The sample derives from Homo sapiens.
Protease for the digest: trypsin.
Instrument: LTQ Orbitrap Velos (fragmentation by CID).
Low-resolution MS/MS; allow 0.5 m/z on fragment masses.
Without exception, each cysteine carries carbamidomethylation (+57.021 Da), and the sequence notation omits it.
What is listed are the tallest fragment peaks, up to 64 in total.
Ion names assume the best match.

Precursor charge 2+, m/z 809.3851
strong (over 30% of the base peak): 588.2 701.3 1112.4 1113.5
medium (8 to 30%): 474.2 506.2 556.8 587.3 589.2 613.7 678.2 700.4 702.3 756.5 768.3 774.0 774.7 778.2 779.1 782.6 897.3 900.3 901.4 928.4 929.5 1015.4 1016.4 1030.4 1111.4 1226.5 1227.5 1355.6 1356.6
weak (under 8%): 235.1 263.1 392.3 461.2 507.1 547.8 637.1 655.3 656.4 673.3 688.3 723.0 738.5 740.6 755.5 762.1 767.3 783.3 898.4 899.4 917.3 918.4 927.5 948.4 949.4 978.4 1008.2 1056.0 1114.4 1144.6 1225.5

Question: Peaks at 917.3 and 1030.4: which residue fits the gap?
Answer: The separation is 113.1, consistent with leucine or isoleucine (L/I) at residue mass 113.1.

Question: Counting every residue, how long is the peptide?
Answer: 13 residues long.

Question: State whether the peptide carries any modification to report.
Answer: Yes, it is modified: a heavy SILAC label on R13.

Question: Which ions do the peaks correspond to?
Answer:
* 474.2 = y3
* 588.2 = y4
* 701.3 = y5
* 928.4 = y7
* 1015.4 = y8
* 1112.4 = y9
* 556.8 = y9^2
* 1226.5 = y10
* 613.7 = y10^2
* 1355.6 = y11
* 678.2 = y11^2
* 263.1 = b2
* 506.2 = b4
* 917.3 = b8
* 1030.4 = b9
* 1144.6 = b10
* 783.3 = y6-NH3
* 673.3 = b6-NH3
* 900.3 = b8-NH3
* 235.1 = a2
* 589.2 = y4+i
* 702.3 = y5+i
* 901.4 = b8-NH3+i
* 929.5 = y7+i
* 1016.4 = y8+i
* 1113.5 = y9+i
* 1227.5 = y10+i
* 1356.6 = y11+i

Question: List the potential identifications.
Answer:
- YVENPSQVLNCER[Label:13C(6)15N(4)] (99%)

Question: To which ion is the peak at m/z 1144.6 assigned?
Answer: m/z 1144.6 is identified as b10, representing the first 10 residues (YVENPSQVLN), charge 1+.